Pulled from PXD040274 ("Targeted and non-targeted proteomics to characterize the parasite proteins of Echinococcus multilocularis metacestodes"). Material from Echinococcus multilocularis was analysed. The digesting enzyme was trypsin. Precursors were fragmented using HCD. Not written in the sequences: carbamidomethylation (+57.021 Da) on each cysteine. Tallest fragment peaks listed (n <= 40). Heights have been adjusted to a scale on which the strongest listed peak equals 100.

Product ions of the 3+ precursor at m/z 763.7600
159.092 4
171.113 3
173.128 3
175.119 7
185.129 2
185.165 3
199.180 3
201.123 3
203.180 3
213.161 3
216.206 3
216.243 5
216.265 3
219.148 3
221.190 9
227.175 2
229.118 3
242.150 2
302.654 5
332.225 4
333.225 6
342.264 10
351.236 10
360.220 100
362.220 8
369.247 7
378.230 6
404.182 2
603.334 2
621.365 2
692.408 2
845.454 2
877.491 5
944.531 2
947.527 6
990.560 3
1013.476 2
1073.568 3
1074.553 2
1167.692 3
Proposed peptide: QLAADLGVGLDFVINAASLFVR - probable
PTMs: none
Chemical formula: C105H169N27O30
Peak labels:
y1	175.119
y5	621.365
y6	692.408
y8	877.491
y9	990.560
b2	242.150
y18-H2O^2+	944.531